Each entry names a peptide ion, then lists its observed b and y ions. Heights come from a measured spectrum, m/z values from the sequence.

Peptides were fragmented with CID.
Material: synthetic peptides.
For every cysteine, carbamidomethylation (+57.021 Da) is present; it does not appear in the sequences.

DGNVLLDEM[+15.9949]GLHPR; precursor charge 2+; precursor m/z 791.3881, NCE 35
272.172 549 y2
287.099 170 b3
386.167 180 b4
409.231 539 y3
485.724 20 y8^2+
499.251 200 b5
522.315 70 y4
542.266 50 y9^2+
579.336 280 y5
598.808 280 y10^2+
612.335 150 b6
648.342 170 y11^2+
704.332 20 b13^2+
705.364 120 y12^2+
726.372 310 y6
727.362 260 b7
733.875 969 y13^2+
855.414 649 y7
856.405 250 b8
970.441 969 y8
1003.440 40 b9
1060.462 60 b10
1083.525 989 y9
1173.546 200 b11
1196.609 649 y10
1295.678 30 y11
1310.604 999 b12
1407.657 30 b13

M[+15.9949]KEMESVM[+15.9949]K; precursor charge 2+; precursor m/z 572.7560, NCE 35
276.138 312 b2
294.148 125 y2
405.180 250 b3
480.249 500 y4
499.238 125 y8^2+
536.221 125 b4
609.291 125 y5
665.263 250 b5
740.332 375 y6
752.295 125 b6
851.364 250 b7
869.374 999 y7
997.469 62 y8
998.399 312 b8

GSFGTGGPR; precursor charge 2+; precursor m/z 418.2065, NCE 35
145.061 100 b2
175.119 30 y1
272.172 190 y2
292.129 70 b3
329.193 260 y3
346.180 999 y7^2+
349.151 170 b4
386.215 719 y4
389.696 70 y8^2+
450.198 250 b5
487.262 360 y5
507.220 80 b6
544.284 899 y6
564.241 30 b7
661.294 20 b8
691.352 300 y7

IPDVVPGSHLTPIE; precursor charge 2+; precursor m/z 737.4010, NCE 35
211.144 20 b2
261.145 30 y2
326.171 40 b3
358.197 270 y3
425.239 90 b4
451.740 10 b9^2+
459.245 60 y4
475.751 20 y9^2+
508.282 30 b10^2+
524.308 290 b5
525.285 70 y10^2+
558.806 70 b11^2+
572.329 30 y5
574.819 40 y11^2+
607.332 120 b12^2+
621.361 40 b6
663.874 290 b13^2+
678.382 90 b7
680.859 260 y13^2+
709.388 90 y6
796.420 60 y7
853.441 70 y8
902.473 100 b9
950.494 999 y9
1015.557 100 b10
1049.563 170 y10
1116.605 619 b11
1148.631 30 y11
1263.658 40 y12

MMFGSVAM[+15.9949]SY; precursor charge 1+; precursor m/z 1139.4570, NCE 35
410.157 21 b3
416.149 97 y3
467.178 43 b4
487.186 204 y4
554.210 75 b5
586.254 118 y5
653.279 333 b6
673.286 161 y6
724.316 258 b7
730.308 247 y7
871.351 451 b8
877.376 924 y8
958.383 999 b9
1008.417 32 y9

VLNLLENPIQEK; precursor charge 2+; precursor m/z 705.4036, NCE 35
213.160 20 b2
276.155 60 y2
327.203 150 b3
404.214 100 y3
440.287 250 b4
517.298 20 y4
553.371 310 b5
599.327 190 y10^2+
614.351 350 y5
655.869 40 y11^2+
682.413 270 b6
728.394 609 y6
796.456 130 b7
857.436 999 y7
970.520 589 y8
1006.593 120 b9
1083.604 120 y9
1134.652 120 b10
1197.647 130 y10
1263.694 70 b11

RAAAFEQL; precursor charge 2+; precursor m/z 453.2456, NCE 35
132.102 60 y1
228.146 20 b2
259.148 40 b5^2+
260.160 200 y2
299.183 60 b3
323.669 519 b6^2+
370.220 280 b4
387.698 999 b7^2+
389.203 150 y3
517.288 689 b5
536.271 90 y4
607.309 30 y5
646.331 619 b6
678.346 20 y6
774.389 769 b7

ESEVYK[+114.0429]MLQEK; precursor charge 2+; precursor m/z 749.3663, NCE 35
276.155 230 y2
346.124 150 b3
404.214 410 y3
445.193 110 b4
445.742 80 y6^2+
491.221 20 b7^2+
517.298 500 y4
527.273 529 y7^2+
576.808 60 y8^2+
608.256 80 b5
611.792 20 b9^2+
641.329 260 y9^2+
648.339 999 y5
676.314 80 b10^2+
684.845 370 y10^2+
850.394 170 b6
890.476 589 y6
981.435 70 b7
1053.540 589 y7
1094.519 110 b8
1152.608 80 y8
1222.577 50 b9
1351.620 20 b10

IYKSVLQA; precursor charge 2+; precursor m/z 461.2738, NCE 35
218.114 100 y2
277.155 290 b2
331.198 110 y3
352.721 30 b6^2+
404.732 70 y7^2+
405.250 100 b3
416.750 999 b7^2+
430.266 50 y4
492.282 20 b4
517.298 70 y5
591.350 120 b5
645.393 709 y6
704.434 310 b6
808.456 140 y7
832.493 30 b7

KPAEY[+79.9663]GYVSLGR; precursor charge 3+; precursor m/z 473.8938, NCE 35
173.116 30 y3^2+
175.119 20 y1
213.621 10 b4^2+
216.632 100 y4^2+
226.155 30 b2
232.140 220 y2
266.166 160 y5^2+
345.224 200 y3
347.698 20 y6^2+
363.647 10 b6^2+
376.208 10 y7^2+
426.235 10 b4
432.257 999 y4
445.178 260 b7^2+
494.712 629 b8^2+
531.325 180 y5
538.228 140 b9^2+
562.245 10 y9^2+
594.770 150 b10^2+
597.763 50 y10^2+
623.281 10 b11^2+
646.290 50 y11^2+
726.286 40 b6
889.349 310 b7
988.418 40 b8

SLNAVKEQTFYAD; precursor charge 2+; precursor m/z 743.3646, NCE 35
315.166 40 b3
368.145 400 y3
386.203 180 b4
485.272 300 b5
486.261 90 b9^2+
515.214 160 y4
550.767 170 y9^2+
559.796 200 b10^2+
586.285 90 y10^2+
613.367 110 b6
616.261 280 y5
641.327 709 b11^2+
643.307 220 y11^2+
676.846 999 b12^2+
699.849 60 y12^2+
870.468 360 b8
873.362 110 y7
971.516 300 b9
1001.457 410 y8
1100.526 230 y9
1118.584 759 b10
1171.563 60 y10
1281.647 200 b11
1285.606 40 y11

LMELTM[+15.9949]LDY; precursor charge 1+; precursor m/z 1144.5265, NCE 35
374.174 50 b3
487.258 40 b4
557.228 90 y4
588.306 110 b5
658.275 140 y5
735.342 380 b6
771.359 90 y6
848.426 619 b7
900.402 130 y7
963.453 999 b8

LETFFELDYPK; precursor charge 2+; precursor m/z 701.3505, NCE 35
243.134 220 b2
244.166 160 y2
318.174 10 y5^2+
344.182 100 b3
407.229 330 y3
456.229 30 y7^2+
491.250 60 b4
522.256 200 y4
529.763 20 y8^2+
635.340 230 y5
638.318 110 b5
644.808 130 y10^2+
764.383 360 y6
767.361 100 b6
880.445 100 b7
911.451 709 y7
995.472 310 b8
1058.519 310 y8
1158.535 220 b9
1159.567 999 y9
1255.588 130 b10
1288.610 20 y10

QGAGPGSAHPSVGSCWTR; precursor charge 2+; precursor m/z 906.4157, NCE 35
555.252 48 b7
629.293 48 y11^2+
749.846 190 y14^2+
763.348 143 b9
766.330 190 y6
778.357 143 y15^2+
813.876 95 y16^2+
842.386 238 y17^2+
865.398 95 y7
1049.483 999 y9
1186.542 190 y10
1257.579 48 y11